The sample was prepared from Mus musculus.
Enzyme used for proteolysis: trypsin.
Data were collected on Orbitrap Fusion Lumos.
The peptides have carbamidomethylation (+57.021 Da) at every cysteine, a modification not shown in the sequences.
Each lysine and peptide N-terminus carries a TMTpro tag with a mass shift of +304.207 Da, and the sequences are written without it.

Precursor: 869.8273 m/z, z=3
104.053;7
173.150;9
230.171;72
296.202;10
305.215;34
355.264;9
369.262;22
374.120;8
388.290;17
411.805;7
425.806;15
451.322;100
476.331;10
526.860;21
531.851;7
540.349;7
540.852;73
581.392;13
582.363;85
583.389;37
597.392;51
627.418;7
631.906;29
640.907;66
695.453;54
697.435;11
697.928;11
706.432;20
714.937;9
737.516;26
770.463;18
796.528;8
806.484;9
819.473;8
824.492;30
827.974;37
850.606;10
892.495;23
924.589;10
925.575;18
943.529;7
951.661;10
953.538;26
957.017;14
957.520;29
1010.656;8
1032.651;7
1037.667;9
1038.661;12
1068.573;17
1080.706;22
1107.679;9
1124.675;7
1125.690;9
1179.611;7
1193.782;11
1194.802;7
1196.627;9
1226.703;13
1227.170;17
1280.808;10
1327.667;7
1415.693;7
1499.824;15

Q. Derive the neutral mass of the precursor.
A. Neutral mass: 2606.460 Da; formula: (m/z − 1.00728) × 3.

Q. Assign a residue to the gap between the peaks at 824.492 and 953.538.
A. Gap of 129.046 observed, consistent with residue mass 129.043 for glutamate (E).

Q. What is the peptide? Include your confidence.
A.
- KLTELSMQDEELMK (99%)

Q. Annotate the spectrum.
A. {"imm(M)": 104.053, "intact tag": 305.215, "b1²⁺": 369.262, "int(DEE)": 374.120, "b2²⁺": 425.806, "y1": 451.322, "b3²⁺": 476.331, "b4-H2O²⁺": 531.851, "b4²⁺": 540.852, "y2": 582.363, "b5²⁺": 597.392, "b6-H2O²⁺": 631.906, "b6²⁺": 640.907, "y3": 695.453, "b7-H2O²⁺": 697.435, "b7-NH3²⁺": 697.928, "b7²⁺": 706.432, "b1": 737.516, "b8²⁺": 770.463, "y4-H2O": 806.484, "b9-NH3²⁺": 819.473, "y4": 824.492, "b9²⁺": 827.974, "b2": 850.606, "b10²⁺": 892.495, "b3": 951.661, "y5": 953.538, "b11²⁺": 957.017, "b11²⁺ M+1": 957.520, "y6": 1068.573, "b4": 1080.706, "y7-NH3": 1179.611, "b5": 1193.782, "y7": 1196.627, "b6": 1280.808, "y8": 1327.667}

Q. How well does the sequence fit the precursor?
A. m/z calculated: 869.8233. Resulting error: +4.6 ppm.

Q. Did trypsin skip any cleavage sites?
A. Cleavage was missed after K1, for a total of 1.

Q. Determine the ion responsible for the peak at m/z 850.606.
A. Ion: b2. m/z: 850.606. Corresponds to the first 2 residues (KL), charge 1+.